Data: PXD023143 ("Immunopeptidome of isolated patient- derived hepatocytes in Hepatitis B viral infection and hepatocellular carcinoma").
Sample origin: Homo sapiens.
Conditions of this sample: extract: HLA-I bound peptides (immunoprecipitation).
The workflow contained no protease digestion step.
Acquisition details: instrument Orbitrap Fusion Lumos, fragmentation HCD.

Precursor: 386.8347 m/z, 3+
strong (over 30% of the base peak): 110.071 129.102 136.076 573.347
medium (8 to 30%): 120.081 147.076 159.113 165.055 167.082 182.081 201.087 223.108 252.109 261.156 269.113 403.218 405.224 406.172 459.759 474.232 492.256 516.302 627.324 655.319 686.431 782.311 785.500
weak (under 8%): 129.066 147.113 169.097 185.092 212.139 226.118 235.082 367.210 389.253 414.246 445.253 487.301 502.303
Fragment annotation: {"y_1 +Y": 182.081, "y_2 +S": 269.113, "y_3 +H": 406.172, "y_6 +DFN": 782.311, "b_2-64": 185.092, "imm H": 110.071, "imm F": 120.081, "imm Y": 136.076}
Sequences that fit:
1. TM[Oxidation]KDFNHSY (99%)
PTMs: oxidation on M2
Elemental formula: C50H71N13O17S
Calculated monoisotopic mass: 1157.4812 Da
Explained intensity: 38%
Backbone bonds with an ion: 4 of 8
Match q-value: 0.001
Organism: Homo sapiens
Measured neutral mass: 1157.482 Da
Stretches of unproven order: T1-K3, D4-N6
Probable second peptide in the scan: RTFSYIKNK/3 at m/z 386.22, with y_1 147.113, y_2 261.156, y_3 389.253, b_3 405.224, b_4 492.256, b_5 655.319